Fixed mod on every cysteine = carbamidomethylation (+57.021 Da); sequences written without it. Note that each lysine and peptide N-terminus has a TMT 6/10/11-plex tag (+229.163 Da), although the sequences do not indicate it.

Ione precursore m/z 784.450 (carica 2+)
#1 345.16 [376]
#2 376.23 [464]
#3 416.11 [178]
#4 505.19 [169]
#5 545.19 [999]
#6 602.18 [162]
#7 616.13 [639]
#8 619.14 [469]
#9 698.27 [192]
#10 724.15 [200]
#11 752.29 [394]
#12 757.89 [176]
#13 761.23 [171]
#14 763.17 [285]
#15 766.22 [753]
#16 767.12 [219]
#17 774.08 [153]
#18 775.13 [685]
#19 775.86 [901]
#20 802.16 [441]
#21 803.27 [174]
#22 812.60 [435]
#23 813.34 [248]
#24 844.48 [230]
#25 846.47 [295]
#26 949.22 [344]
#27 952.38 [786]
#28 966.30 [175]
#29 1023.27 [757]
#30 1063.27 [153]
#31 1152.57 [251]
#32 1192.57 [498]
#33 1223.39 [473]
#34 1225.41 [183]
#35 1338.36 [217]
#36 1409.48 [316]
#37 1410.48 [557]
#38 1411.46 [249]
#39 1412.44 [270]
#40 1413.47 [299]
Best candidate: LCVLEYQGK
Estimated probability: 60%
Neutral mass: 1566.885 Da
Labelled peaks:
376.23	y1
602.18	b3
724.15	y4
775.86	precursor-18^2+
844.48	b5
966.30	y6
1192.57	b8
1225.41	y8

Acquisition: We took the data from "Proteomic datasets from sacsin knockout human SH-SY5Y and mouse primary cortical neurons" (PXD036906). Taxonomy: Mus musculus. Enzyme used for proteolysis: trypsin. Spectra were acquired by CID fragmentation. Expect fragment mass errors of up to 0.5 m/z.